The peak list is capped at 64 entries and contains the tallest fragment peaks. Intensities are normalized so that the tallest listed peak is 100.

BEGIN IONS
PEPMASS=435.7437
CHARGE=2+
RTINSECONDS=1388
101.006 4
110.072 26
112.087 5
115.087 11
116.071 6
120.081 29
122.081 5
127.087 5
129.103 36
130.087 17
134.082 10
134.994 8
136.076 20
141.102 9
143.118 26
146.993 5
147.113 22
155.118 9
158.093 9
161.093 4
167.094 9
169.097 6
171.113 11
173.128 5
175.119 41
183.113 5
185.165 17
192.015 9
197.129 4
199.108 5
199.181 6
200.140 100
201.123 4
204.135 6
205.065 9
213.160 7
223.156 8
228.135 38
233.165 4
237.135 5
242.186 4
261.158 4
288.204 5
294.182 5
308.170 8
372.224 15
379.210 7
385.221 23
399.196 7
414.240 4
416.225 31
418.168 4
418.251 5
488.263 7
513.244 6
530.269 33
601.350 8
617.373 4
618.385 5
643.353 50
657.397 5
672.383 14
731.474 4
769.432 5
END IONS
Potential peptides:
#1 TPALH(+57.02)FK - fairly confident
Calculated monoisotopic mass: 869.4759 Da
Error: -3.5 ppm
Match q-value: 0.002
Observed mass: 869.473 Da
Ion assignments: 129.103 y1-H2O | 120.081 immonium F | 110.072 immonium H | 385.221 y6++ | 147.113 y1 | 130.087 y1-NH3 | 672.383 y5 | 171.113 a2 | 601.350 y4 | 379.210 ALH(+57.02) internal | 488.263 y3 | 769.432 y6 | 199.108 b2 | 294.182 y2

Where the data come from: Proteolysis was carried out with trypsin. These spectra were measured on Q Exactive HF-X.